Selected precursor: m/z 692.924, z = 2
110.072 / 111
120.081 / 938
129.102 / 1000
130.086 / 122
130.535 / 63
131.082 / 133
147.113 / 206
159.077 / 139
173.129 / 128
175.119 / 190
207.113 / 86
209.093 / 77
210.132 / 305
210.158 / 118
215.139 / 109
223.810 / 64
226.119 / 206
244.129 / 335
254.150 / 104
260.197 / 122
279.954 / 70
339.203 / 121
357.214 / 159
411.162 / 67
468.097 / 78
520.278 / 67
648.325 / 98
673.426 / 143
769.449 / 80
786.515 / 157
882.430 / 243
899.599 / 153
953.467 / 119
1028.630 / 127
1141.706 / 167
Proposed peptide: DKLELIAQTLLK
Estimated confidence: 99%
Could also be: none
Molecular formula: C63H113N15O19; Calculated mass: 1383.8337 Da; Intensity explained: 47%; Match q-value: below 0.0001; Source protein: ATP-dependent zinc metalloprotease FtsH (ftsH, P37476); Residues: 577-588; Organism: Bacillus subtilis; Measured neutral mass: 1383.833 Da; Residues whose order the peaks leave open: D1-K2, A7-L10
Fragment assignments:
129.102  y_1-H2O
244.129  b_2
226.119  b_2-H2O
147.113  y_1
1141.706  y_10
357.214  b_3
786.515  y_7
899.599  y_8
673.426  y_6
1028.630  y_9
260.197  y_2
130.086  y_1-NH3
339.203  b_3-H2O

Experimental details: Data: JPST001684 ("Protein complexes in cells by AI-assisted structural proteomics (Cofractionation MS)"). The sample was sourced from Bacillus subtilis subsp. subtilis str. 168. Conditions of this sample: strain: 168. Protease: trypsin. Spectra were acquired on Q Exactive.